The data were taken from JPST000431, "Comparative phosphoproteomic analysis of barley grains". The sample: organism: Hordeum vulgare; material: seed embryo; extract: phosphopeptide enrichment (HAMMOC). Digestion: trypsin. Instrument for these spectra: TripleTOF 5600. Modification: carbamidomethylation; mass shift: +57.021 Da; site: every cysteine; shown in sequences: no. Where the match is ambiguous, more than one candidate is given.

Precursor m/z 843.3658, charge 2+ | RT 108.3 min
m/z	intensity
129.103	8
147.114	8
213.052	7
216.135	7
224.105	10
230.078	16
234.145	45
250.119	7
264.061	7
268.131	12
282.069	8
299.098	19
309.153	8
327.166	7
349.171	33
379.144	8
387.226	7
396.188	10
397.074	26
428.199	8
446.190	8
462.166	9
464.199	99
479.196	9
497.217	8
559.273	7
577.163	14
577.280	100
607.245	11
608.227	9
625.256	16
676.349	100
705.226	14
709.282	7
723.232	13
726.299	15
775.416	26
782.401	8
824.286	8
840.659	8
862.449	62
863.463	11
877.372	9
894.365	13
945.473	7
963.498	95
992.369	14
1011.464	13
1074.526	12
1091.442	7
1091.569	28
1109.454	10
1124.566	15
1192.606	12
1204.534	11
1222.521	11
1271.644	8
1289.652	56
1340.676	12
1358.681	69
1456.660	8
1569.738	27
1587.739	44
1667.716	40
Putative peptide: DNS[+79.9663]PTQTSVVIDDSK, 99%
Elemental formula: C65H109N18O32P
Theoretical neutral mass: 1684.7193 Da
Precursor mass error: -1.3 ppm
Bonds covered: 13 of 14
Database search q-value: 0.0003
Order taken from the database: D1-N2
Peaks accounted for: 147.114 -> y1, 234.145 -> y2, 349.171 -> y3, 464.199 -> y4, 577.280 -> y5, 676.349 -> y6, 775.416 -> y7, 862.449 -> y8, 963.498 -> y9, 1091.569 -> y10, 1192.606 -> y11, 1289.652 -> y12, 1456.660 -> y13, 230.078 -> b2, 397.074 -> b3, 723.232 -> b6, 824.286 -> b7, 1109.454 -> b10, 1222.521 -> b11, 129.103 -> y1-H2O, 216.135 -> y2-H2O, 446.190 -> y4-H2O, 559.273 -> y5-H2O, 945.473 -> y9-H2O, 1074.526 -> y10-NH3, 1271.644 -> y12-H2O, 1358.681 -> y13-H3PO4, 213.052 -> b2-NH3, 299.098 -> b3-H3PO4, 577.163 -> b5-H2O, 625.256 -> b6-H3PO4, 705.226 -> b6-H2O, 726.299 -> b7-H3PO4, 992.369 -> b9-H2O, 1011.464 -> b10-H3PO4, 1091.442 -> b10-H2O, 1124.566 -> b11-H3PO4, 1204.534 -> b11-H2O, 309.153 -> int(PTQ-H2O), 327.166 -> int(PTQ), 387.226 -> int(TSVV)